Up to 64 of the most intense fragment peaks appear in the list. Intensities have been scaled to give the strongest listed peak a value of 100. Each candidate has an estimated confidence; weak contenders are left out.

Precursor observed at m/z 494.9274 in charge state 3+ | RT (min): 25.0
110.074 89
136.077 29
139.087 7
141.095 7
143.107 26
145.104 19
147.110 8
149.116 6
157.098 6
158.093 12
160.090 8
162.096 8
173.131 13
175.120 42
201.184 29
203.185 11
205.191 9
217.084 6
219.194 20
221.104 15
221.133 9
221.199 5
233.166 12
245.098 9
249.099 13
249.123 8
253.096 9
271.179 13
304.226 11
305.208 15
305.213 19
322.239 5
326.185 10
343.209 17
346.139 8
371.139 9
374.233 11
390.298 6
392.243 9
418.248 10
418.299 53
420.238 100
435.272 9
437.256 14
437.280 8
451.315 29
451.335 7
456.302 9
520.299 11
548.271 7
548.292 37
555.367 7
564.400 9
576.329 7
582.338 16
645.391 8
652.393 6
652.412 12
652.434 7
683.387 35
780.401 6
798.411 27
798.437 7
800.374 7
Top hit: [iTRAQ8plex]-DQHDTFFLR
ID confidence: probable
Modifications: an iTRAQ 8-plex tag on the N-terminus
Molecular formula: C60[13C]7H99N18[15N]O19
Mass error: +2.3 ppm
Explained intensity: 44%
Cleavages seen: 7 of 8
From protein: Phenylalanine--tRNA ligase alpha subunit (FARSA, A0ABI8ARW3)
Location: 272-280
Observed mass: 1481.760 Da
Order not fixed by the main ion series: F7-L8
Assigned peaks: 110.074 imm. H; 158.093 y1-NH3; 175.120 y1; 249.123 internal TF; 271.179 y2-NH3; 305.213 intact tag; 392.243 a1; 418.248 y3-NH3; 420.238 b1; 435.272 y3; 520.299 a2; 548.292 b2; 582.338 y4; 683.387 y5; 780.401 y6-H2O; 798.411 y6; 800.374 b4

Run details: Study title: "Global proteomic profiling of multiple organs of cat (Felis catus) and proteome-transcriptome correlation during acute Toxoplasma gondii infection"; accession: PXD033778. The sample originates from Felis catus. Conditions of this sample: time: 7 days post-infection. The digesting enzyme was trypsin. The instrument was TripleTOF 5600.